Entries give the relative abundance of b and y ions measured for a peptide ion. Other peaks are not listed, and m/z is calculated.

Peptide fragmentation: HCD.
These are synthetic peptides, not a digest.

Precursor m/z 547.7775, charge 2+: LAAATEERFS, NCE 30
[106.050] 60 = y1, [185.128] 939 = b2, [253.118] 30 = y2, [256.166] 529 = b3, [327.203] 90 = b4, [384.680] 90 = y6²⁺, [409.219] 80 = y3, [420.198] 30 = y7²⁺, [421.722] 20 = b8²⁺, [428.250] 20 = b5,
[455.717] 20 = y8²⁺, [491.235] 40 = y9²⁺, [538.262] 230 = y4, [667.305] 290 = y5, [768.352] 719 = y6, [839.389] 549 = y7, [842.437] 30 = b8, [910.427] 999 = y8, [981.464] 350 = y9

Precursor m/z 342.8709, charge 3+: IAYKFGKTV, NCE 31
[118.086] 370 = y1, [185.128] 320 = b2, [219.134] 699 = y2, [340.211] 350 = y6²⁺, [347.229] 360 = y3, [348.192] 30 = b3, [404.250] 529 = y4, [421.742] 150 = y7²⁺, [457.261] 110 = y8²⁺, [551.319] 919 = y5,
[679.414] 999 = y6, [842.477] 100 = y7

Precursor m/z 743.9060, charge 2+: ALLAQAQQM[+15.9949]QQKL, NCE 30
[185.128] 999 = b2, [260.197] 330 = y2, [298.213] 859 = b3, [369.250] 280 = b4, [388.255] 130 = y3, [497.308] 110 = b5, [516.314] 100 = y4, [568.345] 140 = b6, [595.303] 200 = y10²⁺, [663.349] 220 = y5,
[791.408] 250 = y6, [919.467] 400 = y7, [990.504] 779 = y8, [1118.562] 320 = y9, [1189.599] 370 = y10